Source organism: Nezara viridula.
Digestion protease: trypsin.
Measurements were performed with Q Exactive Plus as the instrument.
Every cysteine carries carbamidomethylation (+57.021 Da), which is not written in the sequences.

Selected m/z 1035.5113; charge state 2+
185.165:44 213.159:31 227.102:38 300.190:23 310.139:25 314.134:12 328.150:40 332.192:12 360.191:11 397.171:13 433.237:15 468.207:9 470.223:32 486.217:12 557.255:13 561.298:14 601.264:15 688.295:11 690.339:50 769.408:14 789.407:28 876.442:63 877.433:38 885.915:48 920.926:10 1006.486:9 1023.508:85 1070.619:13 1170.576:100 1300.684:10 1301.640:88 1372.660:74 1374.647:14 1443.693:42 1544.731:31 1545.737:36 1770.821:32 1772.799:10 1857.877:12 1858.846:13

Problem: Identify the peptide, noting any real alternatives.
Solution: VISPETAAMFFSVEQTANK
ID confidence: near certain, 99%

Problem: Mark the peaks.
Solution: a2 (185.165), b2 (213.159), int. PE (227.102), b3 (300.190), int. PET-H2O (310.139), int. SPE (314.134), int. PET (328.150), y3 (332.192), y4 (433.237), int. PETAA (470.223), y5 (561.298), int. PETAAM (601.264), y6 (690.339), b8 (769.408), y7 (789.407), y8 (876.442), y16^2 (885.915), y17-NH3^2 (920.926), y9-NH3 (1006.486), y9 (1023.508), y10 (1170.576), y12 (1372.660), y13 (1443.693), y14 (1544.731), y14 isotope (1545.737), y16 (1770.821), y17 (1857.877)

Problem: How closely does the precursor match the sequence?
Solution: The m/z should be 1035.5142 in theory, so the error is -2.8 ppm.